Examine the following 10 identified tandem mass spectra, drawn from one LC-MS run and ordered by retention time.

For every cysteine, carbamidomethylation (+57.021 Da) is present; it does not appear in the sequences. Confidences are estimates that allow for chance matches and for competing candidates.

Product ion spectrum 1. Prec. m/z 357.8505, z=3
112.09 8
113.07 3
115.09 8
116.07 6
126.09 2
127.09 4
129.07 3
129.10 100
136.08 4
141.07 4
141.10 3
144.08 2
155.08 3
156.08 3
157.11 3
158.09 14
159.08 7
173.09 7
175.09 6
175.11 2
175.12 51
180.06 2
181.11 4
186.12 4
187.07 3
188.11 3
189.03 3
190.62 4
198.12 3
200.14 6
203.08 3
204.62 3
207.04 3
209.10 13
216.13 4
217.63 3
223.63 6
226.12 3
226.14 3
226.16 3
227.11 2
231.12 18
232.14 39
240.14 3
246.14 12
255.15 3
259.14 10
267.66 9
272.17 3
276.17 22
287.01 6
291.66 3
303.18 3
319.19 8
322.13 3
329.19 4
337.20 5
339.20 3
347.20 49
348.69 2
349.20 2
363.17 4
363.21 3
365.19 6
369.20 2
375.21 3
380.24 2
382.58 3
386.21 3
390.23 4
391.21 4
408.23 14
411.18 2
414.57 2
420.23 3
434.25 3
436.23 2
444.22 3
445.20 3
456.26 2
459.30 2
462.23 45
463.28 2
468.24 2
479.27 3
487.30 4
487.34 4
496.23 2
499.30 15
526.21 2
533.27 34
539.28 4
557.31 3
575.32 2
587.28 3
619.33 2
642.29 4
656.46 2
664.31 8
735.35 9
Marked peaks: {"175.12": "y_1", "276.17": "y_2", "347.20": "y_3", "462.23": "y_4", "533.27": "y_5", "664.31": "y_6", "735.35": "y_7", "200.14": "b_2", "337.20": "b_3", "408.23": "b_4", "204.62": "b_4^2", "539.28": "b_5", "363.17": "b_7^2", "157.11": "y_1-H2O", "158.09": "y_1-NH3", "259.14": "y_2-NH3", "329.19": "y_3-H2O", "444.22": "y_4-H2O", "445.20": "y_4-NH3", "319.19": "b_3-H2O", "390.23": "b_4-H2O", "391.21": "b_4-NH3", "380.24": "a_4", "155.08": "internal-AT-H2O", "159.08": "internal-AD-CO", "173.09": "internal-AT", "175.09": "internal-AM-CO", "181.11": "internal-HA-CO", "187.07": "internal-AD", "203.08": "internal-AM", "209.10": "internal-HA", "411.18": "internal-HAMA", "468.24": "internal-KHAM", "112.09": "R-NH3 immonium"}
Interpretation: AKHAMADATR
Chance of being right: 0.99
Also possible: nothing close
Share of listed intensity explained: 49%; Bond coverage: 8 of 9; Neutral mass: 1070.530 Da

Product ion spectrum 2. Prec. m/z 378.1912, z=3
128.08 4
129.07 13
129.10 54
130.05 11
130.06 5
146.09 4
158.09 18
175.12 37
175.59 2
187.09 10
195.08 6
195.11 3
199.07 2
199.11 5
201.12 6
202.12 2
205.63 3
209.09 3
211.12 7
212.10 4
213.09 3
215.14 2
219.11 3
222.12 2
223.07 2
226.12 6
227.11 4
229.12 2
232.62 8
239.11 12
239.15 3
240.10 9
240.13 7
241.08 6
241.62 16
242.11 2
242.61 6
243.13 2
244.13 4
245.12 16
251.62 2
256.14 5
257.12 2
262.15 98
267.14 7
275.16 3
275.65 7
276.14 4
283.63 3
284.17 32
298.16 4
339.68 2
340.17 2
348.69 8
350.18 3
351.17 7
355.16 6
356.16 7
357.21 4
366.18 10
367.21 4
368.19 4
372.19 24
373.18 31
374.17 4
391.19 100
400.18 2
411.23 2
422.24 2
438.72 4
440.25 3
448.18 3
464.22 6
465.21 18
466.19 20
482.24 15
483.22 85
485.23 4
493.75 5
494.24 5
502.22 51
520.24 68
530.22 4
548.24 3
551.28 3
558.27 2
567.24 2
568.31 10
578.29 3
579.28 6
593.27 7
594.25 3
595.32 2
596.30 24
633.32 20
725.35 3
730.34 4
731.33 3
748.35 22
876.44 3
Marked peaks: {"175.12": "y_1", "262.15": "y_2", "391.19": "y_3", "520.24": "y_4", "633.32": "y_5", "748.35": "y_6", "876.44": "y_7", "438.72": "y_7^2", "257.12": "b_2", "158.09": "y_1-NH3", "245.12": "y_2-NH3", "373.18": "y_3-H2O", "374.17": "y_3-NH3", "187.09": "y_3-H2O^2", "502.22": "y_4-H2O", "251.62": "y_4-H2O^2", "730.34": "y_6-H2O", "493.75": "y_8-H2O^2", "494.24": "y_8-NH3^2", "239.11": "b_2-H2O", "240.10": "b_2-NH3", "367.21": "b_3-H2O", "368.19": "b_3-NH3", "482.24": "b_4-H2O", "483.22": "b_4-NH3", "241.62": "b_4-H2O^2", "242.11": "b_4-NH3^2", "595.32": "b_5-H2O", "596.30": "b_5-NH3", "298.16": "b_5-H2O^2", "725.35": "b_6-NH3", "372.19": "precursor-H2O^3", "201.12": "internal-DL-CO", "215.14": "internal-LE-CO", "229.12": "internal-DL", "243.13": "internal-LE", "244.13": "internal-KD", "357.21": "internal-KDL"}
Interpretation: QQKDLEESR
Chance of being right: 0.99
Also possible: nothing close
Share of listed intensity explained: 65%; Bond coverage: 7 of 8; Neutral mass: 1131.552 Da

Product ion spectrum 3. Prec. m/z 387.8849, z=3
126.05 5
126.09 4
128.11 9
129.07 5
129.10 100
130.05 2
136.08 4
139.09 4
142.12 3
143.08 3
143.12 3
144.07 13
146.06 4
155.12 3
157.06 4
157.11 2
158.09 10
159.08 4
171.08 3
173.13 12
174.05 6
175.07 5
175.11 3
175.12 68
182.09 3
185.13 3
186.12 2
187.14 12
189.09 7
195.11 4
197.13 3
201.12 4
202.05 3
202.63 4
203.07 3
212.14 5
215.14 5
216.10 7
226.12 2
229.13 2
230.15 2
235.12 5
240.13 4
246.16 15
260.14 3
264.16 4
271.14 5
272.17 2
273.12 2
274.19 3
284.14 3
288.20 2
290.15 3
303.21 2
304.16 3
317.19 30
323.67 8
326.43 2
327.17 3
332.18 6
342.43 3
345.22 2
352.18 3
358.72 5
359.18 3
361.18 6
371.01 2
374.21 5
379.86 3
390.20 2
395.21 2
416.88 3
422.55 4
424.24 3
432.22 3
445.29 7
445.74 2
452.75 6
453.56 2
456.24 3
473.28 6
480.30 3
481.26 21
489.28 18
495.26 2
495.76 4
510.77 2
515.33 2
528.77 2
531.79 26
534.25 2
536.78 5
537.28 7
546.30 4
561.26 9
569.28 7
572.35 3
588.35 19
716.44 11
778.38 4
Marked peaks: {"175.12": "y_1", "290.15": "y_2", "361.18": "y_3", "489.28": "y_4", "588.35": "y_5", "716.44": "y_6", "358.72": "y_6^2", "424.24": "y_7^2", "452.75": "y_8^2", "481.26": "y_9^2", "531.79": "y_10^2", "201.12": "b_2", "157.11": "y_1-H2O", "158.09": "y_1-NH3", "273.12": "y_2-NH3", "240.13": "b_3-H2O", "173.13": "a_2", "230.15": "a_3", "216.10": "internal-TGG"}
Interpretation: VTGGMKVKADR
Chance of being right: 0.99
Also possible: nothing close
Share of listed intensity explained: 34%; Bond coverage: 10 of 10; From protein: Small ribosomal subunit protein uS11 (RPS14, P62263); Neutral mass: 1160.633 Da

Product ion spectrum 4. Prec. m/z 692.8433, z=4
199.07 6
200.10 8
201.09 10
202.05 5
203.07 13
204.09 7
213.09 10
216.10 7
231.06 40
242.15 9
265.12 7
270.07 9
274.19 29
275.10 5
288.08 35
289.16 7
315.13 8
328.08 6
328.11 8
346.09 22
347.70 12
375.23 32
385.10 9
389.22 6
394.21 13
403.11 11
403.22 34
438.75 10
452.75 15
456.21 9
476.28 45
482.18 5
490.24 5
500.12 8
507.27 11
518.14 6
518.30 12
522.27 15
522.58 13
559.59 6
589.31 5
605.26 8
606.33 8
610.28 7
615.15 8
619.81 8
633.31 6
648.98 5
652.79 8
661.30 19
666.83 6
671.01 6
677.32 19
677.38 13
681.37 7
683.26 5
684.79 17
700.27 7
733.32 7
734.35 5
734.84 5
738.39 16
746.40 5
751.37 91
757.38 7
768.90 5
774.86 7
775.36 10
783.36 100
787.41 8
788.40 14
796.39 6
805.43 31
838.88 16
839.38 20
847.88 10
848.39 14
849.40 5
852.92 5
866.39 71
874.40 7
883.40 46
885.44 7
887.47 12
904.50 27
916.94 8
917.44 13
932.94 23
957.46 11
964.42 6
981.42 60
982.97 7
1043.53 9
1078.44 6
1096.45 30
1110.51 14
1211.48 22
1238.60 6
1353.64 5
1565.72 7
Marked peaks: {"518.30": "y_5", "681.37": "y_6", "738.39": "y_7", "1110.51": "y_10", "1238.60": "y_11", "619.81": "y_11^2", "1353.64": "y_12", "677.32": "y_12^2", "734.84": "y_13^2", "1565.72": "y_14", "783.36": "y_14^2", "522.58": "y_14^3", "847.88": "y_15^2", "883.40": "y_16^2", "932.94": "y_17^2", "200.10": "b_2", "507.27": "b_5", "606.33": "b_6", "677.38": "b_7", "805.43": "b_8", "403.22": "b_8^2", "904.50": "b_9", "452.75": "b_9^2", "774.86": "y_14-NH3^2", "838.88": "y_15-H2O^2", "874.40": "y_16-H2O^2", "490.24": "b_5-NH3", "589.31": "b_6-NH3", "788.40": "b_8-NH3", "394.21": "b_8-H2O^2", "887.47": "b_9-NH3", "885.44": "b_17-H2O^2", "216.10": "internal-GTG", "328.11": "internal-PDD", "456.21": "internal-PDDK", "700.27": "internal-PDDKED", "775.36": "y_14-NH3^2 iso1", "839.38": "y_15-H2O^2 iso1", "848.39": "y_15^2 iso1"}
Interpretation: QAAHVVAQVVAEPDDKEDQGYGTGKR
Chance of being right: 0.99
Also possible: nothing close
Share of listed intensity explained: 41%; Bond coverage: 16 of 25; From protein: Myosin heavy chain V (MyoV, Q9U487); Neutral mass: 2767.344 Da

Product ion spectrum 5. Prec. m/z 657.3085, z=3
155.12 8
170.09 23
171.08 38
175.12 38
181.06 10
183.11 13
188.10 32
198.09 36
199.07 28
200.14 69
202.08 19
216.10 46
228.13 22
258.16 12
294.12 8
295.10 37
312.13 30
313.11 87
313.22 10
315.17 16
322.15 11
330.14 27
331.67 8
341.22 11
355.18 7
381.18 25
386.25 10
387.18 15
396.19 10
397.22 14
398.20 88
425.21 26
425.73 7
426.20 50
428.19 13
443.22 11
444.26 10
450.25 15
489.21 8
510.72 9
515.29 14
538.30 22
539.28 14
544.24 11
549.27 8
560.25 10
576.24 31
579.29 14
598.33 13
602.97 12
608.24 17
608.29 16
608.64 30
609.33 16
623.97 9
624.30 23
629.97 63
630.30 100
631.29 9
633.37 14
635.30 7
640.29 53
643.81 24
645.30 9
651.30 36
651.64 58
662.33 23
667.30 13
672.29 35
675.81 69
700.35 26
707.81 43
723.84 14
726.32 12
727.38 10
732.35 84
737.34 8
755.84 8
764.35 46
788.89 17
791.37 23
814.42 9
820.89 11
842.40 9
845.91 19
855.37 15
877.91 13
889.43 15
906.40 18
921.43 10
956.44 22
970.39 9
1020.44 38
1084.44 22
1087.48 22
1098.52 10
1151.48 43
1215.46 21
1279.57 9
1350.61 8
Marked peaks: {"175.12": "y_1", "322.15": "y_2", "450.25": "y_3", "579.29": "y_4", "726.32": "y_5", "855.37": "y_6", "428.19": "y_6^2", "970.39": "y_7", "1084.44": "y_8", "608.24": "y_9^2", "672.29": "y_10^2", "707.81": "y_11^2", "764.35": "y_12^2", "820.89": "y_13^2", "877.91": "y_14^2", "921.43": "y_15^2", "216.10": "b_2", "330.14": "b_3", "443.22": "b_4", "258.16": "y_2-CH4SO", "386.25": "y_3-CH4SO", "515.29": "y_4-CH4SO", "662.33": "y_5-CH4SO", "791.37": "y_6-CH4SO", "396.19": "y_6-CH4SO^2", "906.40": "y_7-CH4SO", "1020.44": "y_8-CH4SO", "1151.48": "y_9-CH4SO", "576.24": "y_9-CH4SO^2", "1279.57": "y_10-CH4SO", "640.29": "y_10-CH4SO^2", "1350.61": "y_11-CH4SO", "675.81": "y_11-CH4SO^2", "732.35": "y_12-CH4SO^2", "755.84": "y_12-NH3^2", "788.89": "y_13-CH4SO^2", "845.91": "y_14-CH4SO^2", "889.43": "y_15-CH4SO^2", "198.09": "b_2-H2O", "199.07": "b_2-NH3", "312.13": "b_3-H2O", "313.11": "b_3-NH3", "425.21": "b_4-H2O", "426.20": "b_4-NH3", "538.30": "b_5-H2O", "539.28": "b_5-NH3", "609.33": "b_6-H2O", "1098.52": "b_10-NH3", "549.27": "b_10-H2O^2", "188.10": "a_2", "651.30": "precursor-H2O^3", "651.64": "precursor-NH3^3", "313.22": "internal-LAK", "315.17": "internal-SNI", "341.22": "internal-NIL", "444.26": "internal-LAKM", "489.21": "internal-KMND"}
Interpretation: QSNILAKMNDEM(+15.99)EKM(+15.99)R
Chance of being right: 0.99
Also possible: nothing close
Share of listed intensity explained: 61%; Bond coverage: 15 of 15; Neutral mass: 1968.904 Da

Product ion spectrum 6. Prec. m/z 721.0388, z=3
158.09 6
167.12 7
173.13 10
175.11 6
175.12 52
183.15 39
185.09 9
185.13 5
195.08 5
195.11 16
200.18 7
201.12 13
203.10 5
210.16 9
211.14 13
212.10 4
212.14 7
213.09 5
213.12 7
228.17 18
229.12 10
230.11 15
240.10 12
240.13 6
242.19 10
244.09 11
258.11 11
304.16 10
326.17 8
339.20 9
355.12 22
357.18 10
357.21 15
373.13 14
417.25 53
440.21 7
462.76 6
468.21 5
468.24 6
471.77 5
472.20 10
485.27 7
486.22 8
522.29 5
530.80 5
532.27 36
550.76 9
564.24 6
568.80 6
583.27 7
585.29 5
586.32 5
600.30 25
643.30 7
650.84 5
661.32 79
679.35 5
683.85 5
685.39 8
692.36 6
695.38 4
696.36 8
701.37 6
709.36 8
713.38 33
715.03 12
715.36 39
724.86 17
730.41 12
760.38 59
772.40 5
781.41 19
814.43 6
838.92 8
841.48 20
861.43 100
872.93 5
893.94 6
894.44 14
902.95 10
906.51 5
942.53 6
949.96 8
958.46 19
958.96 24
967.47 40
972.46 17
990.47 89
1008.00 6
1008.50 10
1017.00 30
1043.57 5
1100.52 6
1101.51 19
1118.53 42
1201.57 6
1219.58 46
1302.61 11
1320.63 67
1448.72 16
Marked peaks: {"175.12": "y_1", "304.16": "y_2", "417.25": "y_3", "532.27": "y_4", "661.32": "y_5", "760.38": "y_6", "861.43": "y_7", "990.47": "y_8", "1118.53": "y_9", "1219.58": "y_10", "1320.63": "y_11", "1448.72": "y_12", "724.86": "y_12^2", "781.41": "y_13^2", "838.92": "y_14^2", "902.95": "y_15^2", "967.47": "y_16^2", "1017.00": "y_17^2", "228.17": "b_2", "357.21": "b_3", "485.27": "b_4", "600.30": "b_5", "713.38": "b_6", "841.48": "b_7", "942.53": "b_8", "471.77": "b_8^2", "1043.57": "b_9", "522.29": "b_9^2", "586.32": "b_10^2", "650.84": "b_11^2", "701.37": "b_12^2", "872.93": "b_15^2", "158.09": "y_1-NH3", "643.30": "y_5-H2O", "972.46": "y_8-H2O", "1100.52": "y_9-H2O", "1101.51": "y_9-NH3", "550.76": "y_9-H2O^2", "1201.57": "y_10-H2O", "1302.61": "y_11-H2O", "772.40": "y_13-H2O^2", "893.94": "y_15-H2O^2", "894.44": "y_15-NH3^2", "958.46": "y_16-H2O^2", "958.96": "y_16-NH3^2", "1008.00": "y_17-H2O^2", "1008.50": "y_17-NH3^2", "210.16": "b_2-H2O", "211.14": "b_2-NH3", "339.20": "b_3-H2O", "468.24": "b_4-NH3", "583.27": "b_5-NH3", "695.38": "b_6-H2O", "696.36": "b_6-NH3", "462.76": "b_8-H2O^2", "692.36": "b_12-H2O^2", "200.18": "a_2", "685.39": "a_6", "715.03": "precursor-H2O^3", "715.36": "precursor-NH3^3", "173.13": "internal-TV-CO", "175.11": "internal-TT-CO", "185.09": "internal-TT-H2O", "201.12": "internal-TV", "203.10": "internal-TT", "212.10": "internal-TQ-H2O", "229.12": "internal-VE", "230.11": "internal-TQ", "240.10": "internal-EQ-H2O", "242.19": "internal-LK", "244.09": "internal-QD", "258.11": "internal-EQ", "355.12": "internal-EQD-H2O", "357.18": "internal-VEQ", "373.13": "internal-EQD", "472.20": "internal-VEQD", "486.22": "internal-EQDL"}
Interpretation: KVEQDLKTTQETVEDLER
Chance of being right: 0.99
Also possible: nothing close
Share of listed intensity explained: 88%; Bond coverage: 17 of 17; Neutral mass: 2160.095 Da

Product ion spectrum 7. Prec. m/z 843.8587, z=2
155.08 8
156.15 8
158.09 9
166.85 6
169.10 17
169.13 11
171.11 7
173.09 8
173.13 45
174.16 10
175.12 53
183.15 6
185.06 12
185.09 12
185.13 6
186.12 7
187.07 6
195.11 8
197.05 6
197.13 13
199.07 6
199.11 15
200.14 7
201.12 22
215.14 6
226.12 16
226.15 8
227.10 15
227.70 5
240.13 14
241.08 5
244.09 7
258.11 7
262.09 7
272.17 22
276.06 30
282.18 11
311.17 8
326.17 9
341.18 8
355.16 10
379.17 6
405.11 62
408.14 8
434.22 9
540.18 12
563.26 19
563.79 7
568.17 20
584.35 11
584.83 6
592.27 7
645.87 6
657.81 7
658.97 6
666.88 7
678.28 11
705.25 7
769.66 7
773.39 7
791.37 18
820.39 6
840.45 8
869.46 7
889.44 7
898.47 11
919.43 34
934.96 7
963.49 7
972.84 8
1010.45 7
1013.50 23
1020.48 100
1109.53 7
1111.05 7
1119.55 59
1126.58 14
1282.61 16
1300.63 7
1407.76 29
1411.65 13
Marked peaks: {"175.12": "y_1", "434.22": "y_3", "563.26": "y_4", "678.28": "y_5", "791.37": "y_6", "919.43": "y_7", "1020.48": "y_8", "1119.55": "y_9", "1282.61": "y_10", "1411.65": "y_11", "276.06": "b_2", "405.11": "b_3", "568.17": "b_4", "158.09": "y_1-NH3", "540.18": "a_4", "173.13": "internal-VT-CO", "201.12": "internal-VT", "408.14": "internal-DEY"}
Interpretation: CDEYVTQLDEMQR
Chance of being right: 0.99
Also possible: nothing close
Share of listed intensity explained: 48%; Bond coverage: 10 of 12; From protein: Protein bicaudal D homolog 1 (BICD1, Q96G01); Neutral mass: 1685.703 Da

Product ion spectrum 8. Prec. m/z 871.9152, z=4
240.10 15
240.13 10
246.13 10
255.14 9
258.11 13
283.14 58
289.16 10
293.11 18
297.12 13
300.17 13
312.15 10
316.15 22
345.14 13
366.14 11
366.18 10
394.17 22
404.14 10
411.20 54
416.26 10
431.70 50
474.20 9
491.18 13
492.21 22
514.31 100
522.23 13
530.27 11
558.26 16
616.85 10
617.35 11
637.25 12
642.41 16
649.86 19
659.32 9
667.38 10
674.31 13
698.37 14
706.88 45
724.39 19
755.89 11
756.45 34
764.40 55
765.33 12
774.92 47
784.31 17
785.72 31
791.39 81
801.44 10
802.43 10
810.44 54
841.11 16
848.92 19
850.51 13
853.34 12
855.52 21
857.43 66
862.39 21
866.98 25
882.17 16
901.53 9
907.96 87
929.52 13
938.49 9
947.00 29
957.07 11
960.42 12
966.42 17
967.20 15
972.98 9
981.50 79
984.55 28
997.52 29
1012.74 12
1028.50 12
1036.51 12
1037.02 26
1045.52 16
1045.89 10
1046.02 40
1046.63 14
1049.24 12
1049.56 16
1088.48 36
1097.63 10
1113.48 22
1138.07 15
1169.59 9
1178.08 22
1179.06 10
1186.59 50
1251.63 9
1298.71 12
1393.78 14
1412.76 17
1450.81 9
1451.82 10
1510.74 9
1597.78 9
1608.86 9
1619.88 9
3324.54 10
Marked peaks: {"289.16": "y_2", "514.31": "y_4", "642.41": "y_5", "756.45": "y_6", "855.52": "y_7", "984.55": "y_8", "1097.63": "y_9", "1298.71": "y_11", "649.86": "y_11^2", "1412.76": "y_12", "706.88": "y_12^2", "492.21": "b_4", "784.31": "b_6", "698.37": "y_12-NH3^2", "474.20": "b_4-H2O", "853.34": "b_7-H2O", "966.42": "b_8-H2O"}
Interpretation: FSQEYESIDPGQQFTWENSNLEVNKPKNR
Chance of being right: 0.90
Also possible: nothing close
Share of listed intensity explained: 19%; Bond coverage: 11 of 28; From protein: Receptor-type tyrosine-protein phosphatase F (PTPRF, P10586); Neutral mass: 3483.632 Da

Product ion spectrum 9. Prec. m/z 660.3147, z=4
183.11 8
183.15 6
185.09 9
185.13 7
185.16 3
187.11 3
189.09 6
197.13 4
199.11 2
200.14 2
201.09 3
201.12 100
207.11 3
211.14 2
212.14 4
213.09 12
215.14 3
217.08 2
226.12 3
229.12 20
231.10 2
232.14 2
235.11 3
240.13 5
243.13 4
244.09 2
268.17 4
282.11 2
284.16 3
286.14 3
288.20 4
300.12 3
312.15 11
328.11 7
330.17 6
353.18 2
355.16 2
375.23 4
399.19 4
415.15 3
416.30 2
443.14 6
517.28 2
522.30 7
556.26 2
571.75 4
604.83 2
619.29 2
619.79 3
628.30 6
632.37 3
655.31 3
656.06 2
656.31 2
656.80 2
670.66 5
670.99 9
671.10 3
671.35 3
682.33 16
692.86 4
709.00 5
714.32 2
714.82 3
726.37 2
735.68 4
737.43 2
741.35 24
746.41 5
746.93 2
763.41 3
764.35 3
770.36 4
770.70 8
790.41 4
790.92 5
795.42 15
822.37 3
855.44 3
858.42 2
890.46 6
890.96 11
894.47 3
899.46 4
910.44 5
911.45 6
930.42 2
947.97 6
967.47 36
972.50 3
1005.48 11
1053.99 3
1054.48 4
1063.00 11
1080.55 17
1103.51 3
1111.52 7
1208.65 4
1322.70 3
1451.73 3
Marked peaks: {"288.20": "y_2", "375.23": "y_3", "522.30": "y_4", "682.33": "y_5", "795.42": "y_6", "910.44": "y_7", "967.47": "y_8", "1080.55": "y_9", "1208.65": "y_10", "604.83": "y_10^2", "1322.70": "y_11", "1451.73": "y_12", "726.37": "y_12^2", "790.41": "y_13^2", "890.46": "y_15^2", "947.97": "y_16^2", "1005.48": "y_17^2", "670.66": "y_17^3", "1063.00": "y_18^2", "709.00": "y_18^3", "1111.52": "y_19^2", "741.35": "y_19^3", "770.36": "y_20^3", "229.12": "b_2", "330.17": "b_3", "1053.99": "y_18-H2O^2", "1054.48": "y_18-NH3^2", "312.15": "b_3-H2O", "399.19": "b_4-H2O", "201.12": "a_2", "656.06": "precursor-NH3^4", "185.09": "internal-SP", "189.09": "internal-TS", "197.13": "internal-LT-H2O", "201.09": "internal-AE", "207.11": "internal-FS-CO", "213.09": "internal-PD", "215.14": "internal-LT", "235.11": "internal-FS", "244.09": "internal-EN", "282.11": "internal-SPD-H2O", "286.14": "internal-TSP", "300.12": "internal-SPD", "328.11": "internal-PDD", "415.15": "internal-SPDD", "443.14": "internal-PDDD", "670.99": "y_17^3 iso1", "770.70": "y_20^3 iso1", "790.92": "y_13^2 iso1", "890.96": "y_15^2 iso1", "911.45": "y_7 iso1"}
Interpretation: DLTSPDDDAEKENKLGDICFSLR
Chance of being right: 0.99
Also possible: nothing close
Share of listed intensity explained: 74%; Bond coverage: 19 of 22; Neutral mass: 2637.230 Da

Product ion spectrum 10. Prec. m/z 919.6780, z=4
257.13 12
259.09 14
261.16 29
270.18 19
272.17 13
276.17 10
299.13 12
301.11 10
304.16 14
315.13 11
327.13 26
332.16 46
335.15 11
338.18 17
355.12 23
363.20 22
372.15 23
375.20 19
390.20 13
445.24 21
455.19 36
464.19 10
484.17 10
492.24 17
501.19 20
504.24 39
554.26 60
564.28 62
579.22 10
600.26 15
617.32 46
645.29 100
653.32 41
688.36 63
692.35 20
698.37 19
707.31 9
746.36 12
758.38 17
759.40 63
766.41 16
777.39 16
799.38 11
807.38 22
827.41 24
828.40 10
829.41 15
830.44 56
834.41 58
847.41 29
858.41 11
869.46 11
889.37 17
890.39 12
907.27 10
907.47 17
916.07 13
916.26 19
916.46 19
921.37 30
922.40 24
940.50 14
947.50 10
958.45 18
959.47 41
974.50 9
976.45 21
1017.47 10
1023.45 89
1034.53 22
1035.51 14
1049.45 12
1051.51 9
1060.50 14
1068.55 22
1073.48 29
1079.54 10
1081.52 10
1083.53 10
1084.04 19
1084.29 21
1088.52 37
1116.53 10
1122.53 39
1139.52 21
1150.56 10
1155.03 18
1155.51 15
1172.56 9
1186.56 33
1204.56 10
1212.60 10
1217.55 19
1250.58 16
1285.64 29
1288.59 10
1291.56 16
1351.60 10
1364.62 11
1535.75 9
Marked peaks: {"276.17": "y_2", "363.20": "y_3", "492.24": "y_4", "692.35": "y_6", "807.38": "y_7", "922.40": "y_8", "1023.45": "y_9", "1122.53": "y_10", "1250.58": "y_11", "1364.62": "y_12", "315.13": "b_3", "372.15": "b_4", "501.19": "b_5", "600.26": "b_6", "355.12": "b_4-NH3", "484.17": "b_5-NH3", "1035.51": "b_10-H2O", "1204.56": "b_21-H2O^2"}
Interpretation: (+42.01)-SANGEVEVPKTELEEIQQQCNQVTDDSLESTR
Chance of being right: 0.90
Also possible: nothing close
Share of listed intensity explained: 18%; Bond coverage: 14 of 31; From protein: Synaptosomal-associated protein (Q8T3S4); Neutral mass: 3674.683 Da

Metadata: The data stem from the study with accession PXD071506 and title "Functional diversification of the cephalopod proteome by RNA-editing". The study covers Homo sapiens and Doryteuthis pealeii. Enzyme: trypsin. The mass spectrometer used was Orbitrap Exploris 480, with HCD as the fragmentation method.